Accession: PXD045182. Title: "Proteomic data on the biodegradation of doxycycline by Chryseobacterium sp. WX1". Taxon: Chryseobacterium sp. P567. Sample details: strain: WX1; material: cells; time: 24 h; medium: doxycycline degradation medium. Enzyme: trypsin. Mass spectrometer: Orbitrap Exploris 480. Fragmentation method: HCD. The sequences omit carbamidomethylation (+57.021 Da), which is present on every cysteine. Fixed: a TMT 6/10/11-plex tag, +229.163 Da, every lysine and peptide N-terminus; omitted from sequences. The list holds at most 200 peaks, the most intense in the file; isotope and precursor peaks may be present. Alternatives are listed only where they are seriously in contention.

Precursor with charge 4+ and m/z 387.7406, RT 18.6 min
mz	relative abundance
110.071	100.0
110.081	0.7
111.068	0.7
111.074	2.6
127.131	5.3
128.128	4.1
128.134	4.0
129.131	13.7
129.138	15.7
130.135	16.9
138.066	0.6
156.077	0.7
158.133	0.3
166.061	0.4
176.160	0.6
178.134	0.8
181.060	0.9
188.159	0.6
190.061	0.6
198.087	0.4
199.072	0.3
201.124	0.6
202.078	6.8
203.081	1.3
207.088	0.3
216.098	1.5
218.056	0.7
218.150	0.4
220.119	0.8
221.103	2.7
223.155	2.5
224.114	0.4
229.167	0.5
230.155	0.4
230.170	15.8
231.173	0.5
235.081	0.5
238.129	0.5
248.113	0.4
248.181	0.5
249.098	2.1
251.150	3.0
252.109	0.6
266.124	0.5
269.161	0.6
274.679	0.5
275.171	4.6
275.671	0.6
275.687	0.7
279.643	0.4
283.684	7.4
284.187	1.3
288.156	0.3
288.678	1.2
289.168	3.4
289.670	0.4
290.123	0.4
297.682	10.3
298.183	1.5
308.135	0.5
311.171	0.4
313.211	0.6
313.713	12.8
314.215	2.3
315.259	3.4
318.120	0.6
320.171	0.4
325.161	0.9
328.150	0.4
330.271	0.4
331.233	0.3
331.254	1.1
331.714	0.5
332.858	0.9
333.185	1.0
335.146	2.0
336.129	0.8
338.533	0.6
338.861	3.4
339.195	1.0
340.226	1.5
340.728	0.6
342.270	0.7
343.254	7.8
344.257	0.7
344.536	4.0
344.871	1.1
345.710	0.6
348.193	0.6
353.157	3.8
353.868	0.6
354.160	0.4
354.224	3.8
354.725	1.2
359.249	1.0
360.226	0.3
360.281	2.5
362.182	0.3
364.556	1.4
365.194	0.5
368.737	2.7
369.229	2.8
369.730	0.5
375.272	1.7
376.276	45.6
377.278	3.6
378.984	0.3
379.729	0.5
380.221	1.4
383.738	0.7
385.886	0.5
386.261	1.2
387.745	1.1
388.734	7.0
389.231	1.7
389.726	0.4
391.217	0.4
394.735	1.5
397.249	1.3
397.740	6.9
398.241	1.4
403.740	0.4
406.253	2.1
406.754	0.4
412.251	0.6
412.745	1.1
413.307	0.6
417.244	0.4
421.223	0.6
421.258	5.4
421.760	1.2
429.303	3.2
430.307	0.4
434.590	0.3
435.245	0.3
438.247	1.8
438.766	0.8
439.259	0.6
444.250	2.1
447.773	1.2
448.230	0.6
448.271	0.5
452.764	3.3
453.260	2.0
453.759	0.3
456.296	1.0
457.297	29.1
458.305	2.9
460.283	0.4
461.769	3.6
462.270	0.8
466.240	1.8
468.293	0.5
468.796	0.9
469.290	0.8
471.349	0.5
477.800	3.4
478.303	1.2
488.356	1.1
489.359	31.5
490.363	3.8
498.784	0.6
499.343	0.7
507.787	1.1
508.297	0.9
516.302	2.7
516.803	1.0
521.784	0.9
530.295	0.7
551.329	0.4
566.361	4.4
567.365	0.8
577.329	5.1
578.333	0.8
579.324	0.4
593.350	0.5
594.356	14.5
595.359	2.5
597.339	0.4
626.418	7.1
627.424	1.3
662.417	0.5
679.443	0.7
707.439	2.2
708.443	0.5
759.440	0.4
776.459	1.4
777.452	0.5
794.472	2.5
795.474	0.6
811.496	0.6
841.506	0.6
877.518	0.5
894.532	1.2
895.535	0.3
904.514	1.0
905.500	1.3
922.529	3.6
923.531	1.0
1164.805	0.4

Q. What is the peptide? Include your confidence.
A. INHLSQHLK
Posterior probability: 99%

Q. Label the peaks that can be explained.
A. 376.276: y(1)+ | 489.359: y(2)+ | 626.418: y(3)+ | 313.713: y(3)++ | 841.506: y(5)+ | 421.258: y(5)++ | 477.800: y(6)++ | 364.556: y(7)+++ | 343.254: b(1)+ | 457.297: b(2)+ | 594.356: b(3)+ | 297.682: b(3)++ | 707.439: b(4)+ | 354.224: b(4)++ | 794.472: b(5)+ | 397.740: b(5)++ | 922.529: b(6)+ | 461.769: b(6)++ | 530.295: b(7)++ | 353.868: b(7)+++ | 359.249: y(1)-NH3+ | 471.349: y(2)-H2O+ | 369.229: y(4)-NH3++ | 412.251: y(5)-H2O++ | 412.745: y(5)-NH3++ | 468.796: y(6)-H2O++ | 469.290: y(6)-NH3++ | 577.329: b(3)-NH3+ | 288.678: b(3)-H2O++ | 289.168: b(3)-NH3++ | 345.710: b(4)-NH3++ | 776.459: b(5)-H2O+ | 777.452: b(5)-NH3+ | 904.514: b(6)-H2O+ | 905.500: b(6)-NH3+ | 452.764: b(6)-H2O++ | 453.260: b(6)-NH3++ | 521.784: b(7)-NH3++ | 315.259: a(1)+ | 429.303: a(2)+ | 566.361: a(3)+ | 679.443: a(4)+ | 894.532: a(6)+ | 198.087: SQ-H2O internal | 201.124: LS internal | 216.098: SQ internal | 223.155: HL-CO internal | 224.114: NH-CO internal | 238.129: QH-CO internal | 251.150: HL internal | 252.109: NH internal | 266.124: QH internal | 335.146: SQH-H2O internal | 353.157: SQH internal | 365.194: NHL internal | 466.240: HLSQ internal | 110.071: imm H | 230.170: whole tag | 127.131: tag reporter | 128.128: tag reporter | 128.134: tag reporter | 129.131: tag reporter | 129.138: tag reporter | 130.135: tag reporter | 111.074: imm H iso1 | 231.173: whole tag iso1 | 289.670: b(3)-NH3++ iso1 | 298.183: b(3)++ iso1 | 314.215: y(3)++ iso1 | 344.257: b(1)+ iso1 | 354.160: SQH internal iso1 | 354.725: b(4)++ iso1 | 369.730: y(4)-NH3++ iso1 | 377.278: y(1)+ iso1 | 398.241: b(5)++ iso1 | 421.760: y(5)++ iso1 | 430.307: a(2)+ iso1 | 453.759: b(6)-NH3++ iso1 | 462.270: b(6)++ iso1 | 478.303: y(6)++ iso1 | 490.363: y(2)+ iso1 | 567.365: a(3)+ iso1 | 578.333: b(3)-NH3+ iso1 | 595.359: b(3)+ iso1 | 627.424: y(3)+ iso1 | 708.443: b(4)+ iso1 | 795.474: b(5)+ iso1 | 895.535: a(6)+ iso1 | 923.531: b(6)+ iso1

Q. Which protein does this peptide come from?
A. Small ribosomal subunit protein uS15 (rpsO, A0A411DQR4, Chryseobacterium indologenes), residues 36 to 44.

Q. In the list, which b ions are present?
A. b1, b2, b3, b4, b5, b6 and b7.

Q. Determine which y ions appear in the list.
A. y1, y2, y3, y5, y6 and y7.

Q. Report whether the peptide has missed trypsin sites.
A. Zero.